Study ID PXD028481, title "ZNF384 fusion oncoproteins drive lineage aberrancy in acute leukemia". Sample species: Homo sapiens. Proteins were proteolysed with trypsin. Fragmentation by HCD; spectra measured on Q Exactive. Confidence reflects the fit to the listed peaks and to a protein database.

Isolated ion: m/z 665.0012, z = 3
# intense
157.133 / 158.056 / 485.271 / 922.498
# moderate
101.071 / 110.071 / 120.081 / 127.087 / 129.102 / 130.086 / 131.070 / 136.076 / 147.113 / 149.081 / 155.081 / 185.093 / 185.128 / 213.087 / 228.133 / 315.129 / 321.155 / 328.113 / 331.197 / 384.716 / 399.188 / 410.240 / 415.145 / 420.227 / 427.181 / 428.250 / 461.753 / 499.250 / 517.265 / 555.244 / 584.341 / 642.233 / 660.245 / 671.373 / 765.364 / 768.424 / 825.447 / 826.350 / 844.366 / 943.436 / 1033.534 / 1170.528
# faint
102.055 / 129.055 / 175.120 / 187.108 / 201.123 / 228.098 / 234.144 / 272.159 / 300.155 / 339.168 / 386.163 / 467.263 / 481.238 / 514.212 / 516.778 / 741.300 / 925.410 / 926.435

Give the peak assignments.
101.071 = Q immonium; 127.087 = internal PG-CO; 129.102 = y1-H2O; 130.086 = y1-NH3; 147.113 = y1; 155.081 = internal PG; 157.133 = a2; 185.093 = internal SP; 185.128 = b2; 187.108 = internal SV; 201.123 = internal LS; 213.087 = internal PD; 228.133 = internal VQ; 234.144 = y2; 272.159 = b3; 328.113 = internal PDD; 331.197 = y3; 339.168 = internal PGPS; 384.716 = y8^2+; 410.240 = y4-H2O; 415.145 = internal SPDD; 427.181 = internal PDDV; 428.250 = y4; 461.753 = y10^2+; 467.263 = y5-H2O; 485.271 = y5; 499.250 = b6-H2O; 516.778 = y11-H2O^2+; 517.265 = b6; 555.244 = internal PDDVQ; 584.341 = y6; 671.373 = y7; 768.424 = y8; 825.447 = y9; 826.350 = b9-H2O; 844.366 = b9; 922.498 = y10; 943.436 = b10; 1033.534 = y11-NH3

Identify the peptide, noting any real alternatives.
ALSGTSPDDVQPGPSVGPPSK (0.99)